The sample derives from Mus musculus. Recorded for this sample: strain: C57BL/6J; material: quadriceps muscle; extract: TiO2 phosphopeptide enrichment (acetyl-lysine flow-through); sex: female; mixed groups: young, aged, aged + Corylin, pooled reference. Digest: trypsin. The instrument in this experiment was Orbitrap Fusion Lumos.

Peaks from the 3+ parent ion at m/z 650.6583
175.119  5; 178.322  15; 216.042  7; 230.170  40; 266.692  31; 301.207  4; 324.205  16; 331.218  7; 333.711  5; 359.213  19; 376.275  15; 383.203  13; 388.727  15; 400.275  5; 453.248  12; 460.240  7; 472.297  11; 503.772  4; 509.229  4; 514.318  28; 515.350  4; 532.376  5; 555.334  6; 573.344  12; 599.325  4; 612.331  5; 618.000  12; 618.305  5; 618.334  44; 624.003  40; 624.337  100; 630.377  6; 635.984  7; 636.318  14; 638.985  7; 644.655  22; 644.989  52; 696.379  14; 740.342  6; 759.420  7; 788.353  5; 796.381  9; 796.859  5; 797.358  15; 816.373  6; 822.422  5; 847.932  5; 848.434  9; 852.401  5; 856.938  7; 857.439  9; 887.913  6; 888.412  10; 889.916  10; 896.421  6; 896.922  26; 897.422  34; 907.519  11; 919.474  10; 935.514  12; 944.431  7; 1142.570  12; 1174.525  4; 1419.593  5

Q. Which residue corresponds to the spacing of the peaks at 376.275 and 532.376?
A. Observed difference: 156.101. Matching residue: arginine (R). Residue mass: 156.101.

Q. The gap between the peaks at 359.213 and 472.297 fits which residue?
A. The gap equals 113.084 and corresponds to leucine or isoleucine (L/I), which has a residue mass of 113.084.

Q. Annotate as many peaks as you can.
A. 216.042 -> Y(ph) immonium, 230.170 -> tag ion, 266.692 -> y2^2+, 324.205 -> y3^2+, 331.218 -> a1, 359.213 -> b1, 376.275 -> y1, 388.727 -> y4^2+, 453.248 -> y5^2+, 472.297 -> b2, 503.772 -> y6^2+, 515.350 -> y2-NH3, 532.376 -> y2, 555.334 -> b3-H2O, 573.344 -> b3, 618.000 -> precursor-H3PO4^3+, 630.377 -> y3-NH3, 644.655 -> precursor-H2O^3+, 644.989 -> precursor-NH3^3+, 759.420 -> y4-NH3, 796.381 -> y10^2+, 816.373 -> b4, 944.431 -> b5, 1174.525 -> b7

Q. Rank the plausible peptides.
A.
  [TMT6plex]-ELTY[Phospho]QTEEDRK[TMT6plex] (99%)

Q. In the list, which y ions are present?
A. y1, y2, y3, y4, y5, y6 and y10.